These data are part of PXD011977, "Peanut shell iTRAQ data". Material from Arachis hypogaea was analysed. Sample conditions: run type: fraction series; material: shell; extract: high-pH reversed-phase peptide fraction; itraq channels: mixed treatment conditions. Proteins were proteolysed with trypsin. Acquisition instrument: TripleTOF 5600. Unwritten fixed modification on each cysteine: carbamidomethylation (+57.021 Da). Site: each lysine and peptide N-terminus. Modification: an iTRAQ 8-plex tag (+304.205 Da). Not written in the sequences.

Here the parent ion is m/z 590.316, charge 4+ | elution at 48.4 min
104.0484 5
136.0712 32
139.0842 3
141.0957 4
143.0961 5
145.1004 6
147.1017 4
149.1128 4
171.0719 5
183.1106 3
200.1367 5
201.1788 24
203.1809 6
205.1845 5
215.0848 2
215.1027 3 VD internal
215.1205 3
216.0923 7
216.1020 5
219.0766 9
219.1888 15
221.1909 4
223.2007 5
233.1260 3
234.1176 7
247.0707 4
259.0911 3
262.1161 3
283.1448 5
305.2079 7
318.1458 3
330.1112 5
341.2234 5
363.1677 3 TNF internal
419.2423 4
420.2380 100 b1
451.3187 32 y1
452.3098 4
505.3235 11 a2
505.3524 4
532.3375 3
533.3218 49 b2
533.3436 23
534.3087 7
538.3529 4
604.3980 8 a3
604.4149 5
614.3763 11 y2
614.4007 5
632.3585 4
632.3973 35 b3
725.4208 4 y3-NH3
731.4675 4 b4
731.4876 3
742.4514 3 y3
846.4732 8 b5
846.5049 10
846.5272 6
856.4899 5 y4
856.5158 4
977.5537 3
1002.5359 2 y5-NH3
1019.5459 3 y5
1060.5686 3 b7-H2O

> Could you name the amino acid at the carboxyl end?
K, lysine.

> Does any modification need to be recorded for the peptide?
Negative.

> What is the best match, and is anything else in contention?
DLVVDMTNFYNQYK, probability 0.99

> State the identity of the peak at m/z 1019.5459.
m/z 1019.5459 = y5; the last 5 residues (YNQYK), charge 1+.

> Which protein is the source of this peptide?
Succinate dehydrogenase [ubiquinone] iron-sulfur subunit, mitochondrial (Ahy_B06g084911, A0A444YT04), residues 142 to 155 (other genes whose proteins hold it: 1).

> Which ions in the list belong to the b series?
b1, b2, b3, b4 and b5.

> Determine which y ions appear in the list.
y1, y2, y3, y4 and y5.